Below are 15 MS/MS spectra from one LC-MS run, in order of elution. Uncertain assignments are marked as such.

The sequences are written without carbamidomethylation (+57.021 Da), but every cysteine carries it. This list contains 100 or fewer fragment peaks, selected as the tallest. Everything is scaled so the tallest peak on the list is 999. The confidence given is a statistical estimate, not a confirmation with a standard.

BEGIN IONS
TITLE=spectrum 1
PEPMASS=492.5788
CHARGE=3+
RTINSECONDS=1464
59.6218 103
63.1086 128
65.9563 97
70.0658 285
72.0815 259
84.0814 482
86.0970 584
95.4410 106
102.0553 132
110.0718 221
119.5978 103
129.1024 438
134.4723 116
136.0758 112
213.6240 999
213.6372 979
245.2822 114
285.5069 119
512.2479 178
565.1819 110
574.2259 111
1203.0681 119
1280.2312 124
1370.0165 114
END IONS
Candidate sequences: unknown

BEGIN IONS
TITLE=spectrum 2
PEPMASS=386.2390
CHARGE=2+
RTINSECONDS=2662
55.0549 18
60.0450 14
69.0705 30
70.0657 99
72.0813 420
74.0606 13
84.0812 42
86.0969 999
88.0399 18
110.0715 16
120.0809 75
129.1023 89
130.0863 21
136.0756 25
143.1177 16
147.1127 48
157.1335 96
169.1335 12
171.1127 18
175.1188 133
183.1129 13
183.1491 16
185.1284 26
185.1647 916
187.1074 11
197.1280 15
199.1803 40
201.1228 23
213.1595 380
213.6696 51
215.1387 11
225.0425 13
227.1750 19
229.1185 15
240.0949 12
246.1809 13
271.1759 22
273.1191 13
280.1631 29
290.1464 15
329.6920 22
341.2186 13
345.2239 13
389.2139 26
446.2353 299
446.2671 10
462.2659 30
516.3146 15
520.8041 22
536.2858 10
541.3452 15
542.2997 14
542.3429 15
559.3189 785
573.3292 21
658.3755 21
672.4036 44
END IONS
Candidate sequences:
#1 VIIGVDR, probability 0.95
Molecular formula: C34H62N10O10
Mass error: -2.1 ppm
Fragment annotation:
immonium V	72.0813
immonium L/I	86.0969
immonium D	88.0399
internal IG-CO	143.1177
internal IG	171.1127
y1	175.1188
a2	185.1647
internal II-CO	199.1803
b2	213.1595
internal II	227.1750
y2-NH3	273.1191
y5++	280.1631
y2	290.1464
y3	389.2139
y4	446.2353
y5	559.3189
y6	672.4036

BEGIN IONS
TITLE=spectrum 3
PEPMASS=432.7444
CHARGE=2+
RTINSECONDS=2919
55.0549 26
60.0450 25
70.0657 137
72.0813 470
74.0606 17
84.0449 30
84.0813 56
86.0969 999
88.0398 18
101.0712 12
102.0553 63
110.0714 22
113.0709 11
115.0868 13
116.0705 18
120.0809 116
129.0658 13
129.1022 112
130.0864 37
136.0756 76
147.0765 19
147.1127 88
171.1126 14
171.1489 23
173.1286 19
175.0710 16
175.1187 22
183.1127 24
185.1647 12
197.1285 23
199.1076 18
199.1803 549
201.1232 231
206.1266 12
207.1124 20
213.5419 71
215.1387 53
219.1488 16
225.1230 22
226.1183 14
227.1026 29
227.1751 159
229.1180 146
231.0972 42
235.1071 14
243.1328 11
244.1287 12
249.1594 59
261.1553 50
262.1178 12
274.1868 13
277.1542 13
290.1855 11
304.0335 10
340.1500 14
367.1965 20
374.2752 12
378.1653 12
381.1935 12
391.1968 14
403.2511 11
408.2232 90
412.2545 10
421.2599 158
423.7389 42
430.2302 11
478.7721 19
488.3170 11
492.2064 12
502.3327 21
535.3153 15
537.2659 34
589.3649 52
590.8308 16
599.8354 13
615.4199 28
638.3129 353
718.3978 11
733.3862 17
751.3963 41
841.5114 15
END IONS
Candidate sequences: no reliable match

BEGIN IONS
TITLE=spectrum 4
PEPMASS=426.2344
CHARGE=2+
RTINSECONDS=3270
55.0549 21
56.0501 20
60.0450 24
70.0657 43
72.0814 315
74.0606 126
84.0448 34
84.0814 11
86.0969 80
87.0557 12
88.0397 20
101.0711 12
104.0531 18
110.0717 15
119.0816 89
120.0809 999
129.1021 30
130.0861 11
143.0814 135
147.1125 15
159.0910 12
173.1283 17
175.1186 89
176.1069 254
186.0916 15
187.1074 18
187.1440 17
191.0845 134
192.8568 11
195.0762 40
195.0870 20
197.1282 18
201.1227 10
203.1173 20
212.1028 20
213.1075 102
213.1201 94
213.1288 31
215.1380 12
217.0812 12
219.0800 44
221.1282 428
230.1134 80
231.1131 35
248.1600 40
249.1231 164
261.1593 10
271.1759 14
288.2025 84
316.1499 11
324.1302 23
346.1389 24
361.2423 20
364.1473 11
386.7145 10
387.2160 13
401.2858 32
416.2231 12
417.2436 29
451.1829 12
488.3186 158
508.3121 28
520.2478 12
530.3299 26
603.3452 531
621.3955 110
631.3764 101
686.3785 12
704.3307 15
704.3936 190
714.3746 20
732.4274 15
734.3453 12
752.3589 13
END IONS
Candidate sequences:
#1 FTDSLIR, probability 0.95
Molecular formula: C38H62N10O12
Mass error: -0.7 ppm
Fragment annotation:
immonium S	60.0450
immonium T	74.0606
immonium L/I	86.0969
immonium D	88.0397
immonium F	120.0809
internal SL-CO	173.1283
y1	175.1186
internal SL	201.1227
internal TD	217.0812
a2	221.1282
b2-H2O	231.1131
b2	249.1231
y2-NH3	271.1759
y2	288.2025
internal DSL	316.1499
b3-H2O	346.1389
b3	364.1473
y3	401.2858
b4	451.1829
y4	488.3186
y5	603.3452
y6-H2O	686.3785
y6	704.3936

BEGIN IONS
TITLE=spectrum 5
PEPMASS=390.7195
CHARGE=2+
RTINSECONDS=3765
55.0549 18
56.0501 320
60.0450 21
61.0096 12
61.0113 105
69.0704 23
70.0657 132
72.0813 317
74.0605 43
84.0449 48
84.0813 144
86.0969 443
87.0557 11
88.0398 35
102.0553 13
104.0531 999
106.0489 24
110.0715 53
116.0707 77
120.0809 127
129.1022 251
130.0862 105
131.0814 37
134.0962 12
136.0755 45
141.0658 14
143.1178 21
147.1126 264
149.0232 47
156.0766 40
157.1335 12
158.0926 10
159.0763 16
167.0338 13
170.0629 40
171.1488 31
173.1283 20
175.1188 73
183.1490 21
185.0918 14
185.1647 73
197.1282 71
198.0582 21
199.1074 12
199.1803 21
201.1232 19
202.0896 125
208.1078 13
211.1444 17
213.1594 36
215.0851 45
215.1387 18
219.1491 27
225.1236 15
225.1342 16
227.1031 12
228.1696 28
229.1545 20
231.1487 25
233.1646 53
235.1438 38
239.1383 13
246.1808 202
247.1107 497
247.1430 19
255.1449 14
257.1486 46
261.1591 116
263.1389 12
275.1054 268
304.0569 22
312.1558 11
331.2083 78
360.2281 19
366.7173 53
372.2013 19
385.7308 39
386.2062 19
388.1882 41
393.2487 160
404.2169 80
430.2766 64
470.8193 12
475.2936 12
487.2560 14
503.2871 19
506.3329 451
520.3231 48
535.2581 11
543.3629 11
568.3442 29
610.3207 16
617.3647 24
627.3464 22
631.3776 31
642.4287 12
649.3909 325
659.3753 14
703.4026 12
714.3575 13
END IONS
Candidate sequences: unassigned

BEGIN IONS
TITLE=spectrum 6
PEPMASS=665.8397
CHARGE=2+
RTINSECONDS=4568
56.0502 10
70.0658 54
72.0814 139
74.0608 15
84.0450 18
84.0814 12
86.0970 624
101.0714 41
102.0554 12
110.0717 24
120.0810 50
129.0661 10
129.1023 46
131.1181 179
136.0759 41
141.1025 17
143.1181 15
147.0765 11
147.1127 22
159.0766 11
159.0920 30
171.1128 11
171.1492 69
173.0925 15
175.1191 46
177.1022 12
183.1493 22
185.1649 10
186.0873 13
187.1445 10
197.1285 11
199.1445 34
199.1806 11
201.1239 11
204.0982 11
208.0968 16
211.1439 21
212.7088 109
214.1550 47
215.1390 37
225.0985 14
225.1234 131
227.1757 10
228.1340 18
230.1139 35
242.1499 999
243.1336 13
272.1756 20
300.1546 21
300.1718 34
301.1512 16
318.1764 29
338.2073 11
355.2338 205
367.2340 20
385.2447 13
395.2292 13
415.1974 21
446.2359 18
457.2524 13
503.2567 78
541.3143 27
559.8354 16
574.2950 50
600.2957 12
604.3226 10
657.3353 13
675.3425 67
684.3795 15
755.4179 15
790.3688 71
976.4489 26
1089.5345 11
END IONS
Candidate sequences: not identified

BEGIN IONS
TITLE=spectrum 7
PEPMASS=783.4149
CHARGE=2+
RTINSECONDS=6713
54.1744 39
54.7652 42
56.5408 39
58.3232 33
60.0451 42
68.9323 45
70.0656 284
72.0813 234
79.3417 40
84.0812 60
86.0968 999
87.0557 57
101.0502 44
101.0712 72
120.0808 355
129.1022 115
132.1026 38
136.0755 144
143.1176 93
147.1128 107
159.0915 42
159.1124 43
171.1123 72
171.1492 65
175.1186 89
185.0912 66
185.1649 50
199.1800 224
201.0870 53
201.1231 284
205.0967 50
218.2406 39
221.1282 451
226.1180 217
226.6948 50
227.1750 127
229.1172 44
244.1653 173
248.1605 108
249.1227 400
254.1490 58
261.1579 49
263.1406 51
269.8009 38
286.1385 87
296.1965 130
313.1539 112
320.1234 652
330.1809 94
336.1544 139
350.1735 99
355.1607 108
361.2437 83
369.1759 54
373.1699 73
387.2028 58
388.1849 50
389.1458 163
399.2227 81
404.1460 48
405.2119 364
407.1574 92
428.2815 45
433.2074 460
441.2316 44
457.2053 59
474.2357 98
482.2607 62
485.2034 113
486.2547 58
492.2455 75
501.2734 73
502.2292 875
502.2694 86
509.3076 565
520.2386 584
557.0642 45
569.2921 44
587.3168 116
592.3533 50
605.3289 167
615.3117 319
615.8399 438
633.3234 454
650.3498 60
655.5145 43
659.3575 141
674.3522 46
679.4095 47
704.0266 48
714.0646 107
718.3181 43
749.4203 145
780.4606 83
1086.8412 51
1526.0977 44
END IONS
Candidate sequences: unassigned
Some peaks fit a peptide that may have been co-isolated: LLGDFQLTGLPPAPK, 2+, precursor 783.95. Ions: y1 147.1128, b2 227.1750, y2 244.1653, b4 399.2227, y5 509.3076, b6 674.3522, y7 679.4095, y8 780.4606

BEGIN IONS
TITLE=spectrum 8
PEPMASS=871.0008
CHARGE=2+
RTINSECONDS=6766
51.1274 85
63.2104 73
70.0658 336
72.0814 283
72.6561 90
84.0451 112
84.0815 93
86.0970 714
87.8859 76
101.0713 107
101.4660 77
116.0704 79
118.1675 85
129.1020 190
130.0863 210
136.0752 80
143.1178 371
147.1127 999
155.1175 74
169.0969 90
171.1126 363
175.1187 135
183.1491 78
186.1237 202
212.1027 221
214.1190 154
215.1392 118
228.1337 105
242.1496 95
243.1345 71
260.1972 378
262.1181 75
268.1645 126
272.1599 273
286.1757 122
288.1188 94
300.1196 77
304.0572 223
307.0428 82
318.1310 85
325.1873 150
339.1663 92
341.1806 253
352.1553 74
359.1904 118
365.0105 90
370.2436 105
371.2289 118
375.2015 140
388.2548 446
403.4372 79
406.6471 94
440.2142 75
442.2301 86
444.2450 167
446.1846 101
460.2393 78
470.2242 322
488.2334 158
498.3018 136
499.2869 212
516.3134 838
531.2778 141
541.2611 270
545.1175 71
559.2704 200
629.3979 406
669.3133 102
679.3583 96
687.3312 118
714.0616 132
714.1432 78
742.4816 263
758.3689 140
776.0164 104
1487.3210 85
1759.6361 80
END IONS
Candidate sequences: unidentified

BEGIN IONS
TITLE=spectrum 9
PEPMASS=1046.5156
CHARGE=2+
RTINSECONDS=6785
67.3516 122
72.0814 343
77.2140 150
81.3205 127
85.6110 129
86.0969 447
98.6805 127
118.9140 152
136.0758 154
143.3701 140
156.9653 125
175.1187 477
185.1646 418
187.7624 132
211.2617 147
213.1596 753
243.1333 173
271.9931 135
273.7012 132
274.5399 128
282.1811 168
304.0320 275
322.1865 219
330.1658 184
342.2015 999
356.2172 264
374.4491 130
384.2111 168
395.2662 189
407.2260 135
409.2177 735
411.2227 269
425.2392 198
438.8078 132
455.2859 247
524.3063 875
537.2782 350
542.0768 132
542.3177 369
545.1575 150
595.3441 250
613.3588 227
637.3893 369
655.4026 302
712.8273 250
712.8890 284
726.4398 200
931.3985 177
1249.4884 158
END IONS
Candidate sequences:
#1 VLELSLADLNNDQEQSFR via the M+1 peak, probability 0.90
Molecular formula: C89H143N25O33
Fragment annotation:
immonium V	72.0814
immonium L/I	86.0969
y1	175.1187
a2	185.1646
b2	213.1596
internal LE	243.1333
y2	322.1865
internal ELS	330.1658
b3	342.2015
internal LEL	356.2172
y3	409.2177
b4	455.2859
b5-H2O	524.3063
y4	537.2782
b5	542.3177
b6-H2O	637.3893
b6	655.4026
b7	726.4398

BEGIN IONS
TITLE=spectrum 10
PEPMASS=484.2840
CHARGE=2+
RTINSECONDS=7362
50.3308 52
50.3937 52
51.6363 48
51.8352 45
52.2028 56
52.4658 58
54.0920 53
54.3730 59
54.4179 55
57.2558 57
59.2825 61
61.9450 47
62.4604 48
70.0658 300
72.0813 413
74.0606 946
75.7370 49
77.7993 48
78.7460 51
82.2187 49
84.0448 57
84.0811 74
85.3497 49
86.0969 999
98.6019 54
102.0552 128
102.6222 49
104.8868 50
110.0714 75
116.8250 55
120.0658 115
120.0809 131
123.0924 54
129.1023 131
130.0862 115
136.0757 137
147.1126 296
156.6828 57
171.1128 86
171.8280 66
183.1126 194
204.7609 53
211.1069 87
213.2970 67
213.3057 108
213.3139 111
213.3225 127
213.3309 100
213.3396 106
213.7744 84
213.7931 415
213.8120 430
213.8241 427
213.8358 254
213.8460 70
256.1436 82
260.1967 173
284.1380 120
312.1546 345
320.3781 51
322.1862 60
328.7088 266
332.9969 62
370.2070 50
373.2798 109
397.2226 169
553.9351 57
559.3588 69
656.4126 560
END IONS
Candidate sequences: not identified

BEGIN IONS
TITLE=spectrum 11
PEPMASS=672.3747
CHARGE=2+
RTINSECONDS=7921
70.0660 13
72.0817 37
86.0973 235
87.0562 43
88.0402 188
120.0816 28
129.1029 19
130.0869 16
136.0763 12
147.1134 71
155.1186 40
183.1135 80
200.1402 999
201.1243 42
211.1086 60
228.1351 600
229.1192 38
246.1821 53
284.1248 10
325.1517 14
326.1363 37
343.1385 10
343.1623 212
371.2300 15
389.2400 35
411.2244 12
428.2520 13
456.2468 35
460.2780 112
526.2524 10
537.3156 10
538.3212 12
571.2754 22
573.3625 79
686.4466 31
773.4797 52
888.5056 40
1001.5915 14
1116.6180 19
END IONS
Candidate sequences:
#1 GTPLSDSKNIRR, probability 0.40
#2 GTPSLDSKNIRR, probability 0.10
Fragment annotation (first sequence):
immonium P	70.0660
immonium L/I	86.0973
immonium N	87.0562
immonium D	88.0402
a3	228.1351
a5	428.2520
b5	456.2468
b6	571.2754
y5	686.4466
y6	773.4797
y7	888.5056

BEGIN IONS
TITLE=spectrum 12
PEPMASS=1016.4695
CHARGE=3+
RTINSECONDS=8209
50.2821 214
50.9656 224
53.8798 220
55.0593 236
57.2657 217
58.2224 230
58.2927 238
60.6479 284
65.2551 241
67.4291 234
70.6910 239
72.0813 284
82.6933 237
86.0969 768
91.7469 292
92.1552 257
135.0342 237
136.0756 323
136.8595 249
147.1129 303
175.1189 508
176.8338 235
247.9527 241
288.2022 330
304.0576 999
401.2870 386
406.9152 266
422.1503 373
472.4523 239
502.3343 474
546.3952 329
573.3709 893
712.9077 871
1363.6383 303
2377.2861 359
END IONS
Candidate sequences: none found

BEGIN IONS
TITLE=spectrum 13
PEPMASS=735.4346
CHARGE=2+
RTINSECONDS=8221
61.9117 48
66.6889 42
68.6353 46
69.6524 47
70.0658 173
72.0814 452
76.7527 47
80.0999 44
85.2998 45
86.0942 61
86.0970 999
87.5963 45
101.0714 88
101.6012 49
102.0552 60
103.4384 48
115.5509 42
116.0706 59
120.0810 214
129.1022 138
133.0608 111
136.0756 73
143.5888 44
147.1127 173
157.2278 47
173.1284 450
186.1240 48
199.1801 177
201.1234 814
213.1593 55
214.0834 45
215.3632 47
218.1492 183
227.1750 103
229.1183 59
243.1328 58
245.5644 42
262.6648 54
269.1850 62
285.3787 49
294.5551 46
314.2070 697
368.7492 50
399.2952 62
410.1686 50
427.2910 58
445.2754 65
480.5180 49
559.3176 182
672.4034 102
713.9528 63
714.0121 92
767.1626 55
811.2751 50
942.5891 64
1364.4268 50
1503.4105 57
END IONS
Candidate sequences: not identified

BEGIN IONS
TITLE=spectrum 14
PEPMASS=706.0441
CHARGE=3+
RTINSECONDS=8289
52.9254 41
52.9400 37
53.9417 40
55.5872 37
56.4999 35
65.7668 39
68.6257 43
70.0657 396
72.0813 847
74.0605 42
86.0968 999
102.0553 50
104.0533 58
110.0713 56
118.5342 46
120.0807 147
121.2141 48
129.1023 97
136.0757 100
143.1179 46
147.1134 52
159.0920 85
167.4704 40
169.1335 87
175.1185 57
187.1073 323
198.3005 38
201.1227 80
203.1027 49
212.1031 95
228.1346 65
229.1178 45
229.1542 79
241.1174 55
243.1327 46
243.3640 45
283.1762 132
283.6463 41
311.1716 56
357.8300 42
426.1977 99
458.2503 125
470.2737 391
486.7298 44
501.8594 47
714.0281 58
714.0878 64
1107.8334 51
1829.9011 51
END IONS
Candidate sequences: not identified

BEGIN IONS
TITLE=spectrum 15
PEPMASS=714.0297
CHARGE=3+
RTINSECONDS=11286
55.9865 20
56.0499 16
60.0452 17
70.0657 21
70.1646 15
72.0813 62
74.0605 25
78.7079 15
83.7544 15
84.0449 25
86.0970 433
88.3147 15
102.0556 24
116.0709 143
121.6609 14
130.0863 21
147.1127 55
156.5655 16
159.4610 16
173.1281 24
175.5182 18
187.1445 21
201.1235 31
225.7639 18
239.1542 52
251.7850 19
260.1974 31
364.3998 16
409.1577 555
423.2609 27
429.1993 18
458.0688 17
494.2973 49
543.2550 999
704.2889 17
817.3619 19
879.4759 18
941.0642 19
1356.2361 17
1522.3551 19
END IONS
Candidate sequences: no confident match

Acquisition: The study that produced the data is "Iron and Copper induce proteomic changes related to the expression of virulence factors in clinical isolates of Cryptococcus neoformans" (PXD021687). Sample species: Cryptococcus neoformans VNI. Sample conditions: strain: clinical isolate 2807 (VNI); material: cytoplasmic protein extract of yeast cells; medium: minimal medium. Peptides were produced with trypsin as the protease. The mass spectrometer was Q Exactive HF.